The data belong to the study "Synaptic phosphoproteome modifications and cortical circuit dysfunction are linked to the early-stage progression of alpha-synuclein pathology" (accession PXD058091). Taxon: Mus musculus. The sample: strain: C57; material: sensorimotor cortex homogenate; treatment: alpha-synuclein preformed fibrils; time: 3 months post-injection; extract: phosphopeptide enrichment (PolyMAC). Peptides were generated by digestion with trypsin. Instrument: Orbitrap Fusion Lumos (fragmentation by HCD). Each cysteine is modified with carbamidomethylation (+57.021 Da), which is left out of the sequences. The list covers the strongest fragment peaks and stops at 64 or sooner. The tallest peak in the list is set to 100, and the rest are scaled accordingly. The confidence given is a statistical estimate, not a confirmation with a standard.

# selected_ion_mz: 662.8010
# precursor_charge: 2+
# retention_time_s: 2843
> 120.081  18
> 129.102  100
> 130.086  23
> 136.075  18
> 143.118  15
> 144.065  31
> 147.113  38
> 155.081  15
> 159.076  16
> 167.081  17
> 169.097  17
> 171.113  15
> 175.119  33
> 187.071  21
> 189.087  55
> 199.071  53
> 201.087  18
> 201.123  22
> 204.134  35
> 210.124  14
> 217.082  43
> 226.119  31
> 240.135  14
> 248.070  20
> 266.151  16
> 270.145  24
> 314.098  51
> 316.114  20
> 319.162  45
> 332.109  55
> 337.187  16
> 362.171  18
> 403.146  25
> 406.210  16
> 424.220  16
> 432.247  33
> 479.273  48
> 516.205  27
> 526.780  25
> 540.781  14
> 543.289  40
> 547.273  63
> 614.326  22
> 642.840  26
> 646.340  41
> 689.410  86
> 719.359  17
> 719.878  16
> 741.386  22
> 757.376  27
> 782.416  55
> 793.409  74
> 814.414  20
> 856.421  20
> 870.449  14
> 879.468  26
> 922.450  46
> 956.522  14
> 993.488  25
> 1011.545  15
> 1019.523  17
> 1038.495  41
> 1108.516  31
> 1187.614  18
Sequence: DTDAEFVDIDGK
Match probability: 0.99
Modified residues: none
Molecular formula: C56H85N13O24
Calculated mass: 1323.5830 Da
Precursor error: +3.3 ppm
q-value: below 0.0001
Source protein: Leucine-rich repeat LGI family member 2 (Lgi2, Q8K4Z0)
Residues: 378-389
Protein's organism: Mus musculus
Order not fixed by the main ion series: D1-T2
Peak annotations: y1 +K = 147.11; y2 +G = 204.13; y3 +D = 319.16; y4 +I = 432.25; y5 +D = 547.27; y6 +V = 646.34; y7 +F = 793.41; y8 +E = 922.45; y9 +A = 993.49; y10 +D = 1108.52; b2 +DT = 217.08; b3 +D = 332.11; b4 +A = 403.15; y1-H2O = 129.10; y1-NH3 = 130.09; b2-H2O = 199.07; b3-H2O = 314.10; a2 = 189.09; internal DAE = 316.11; internal FVD = 362.17; immonium F = 120.08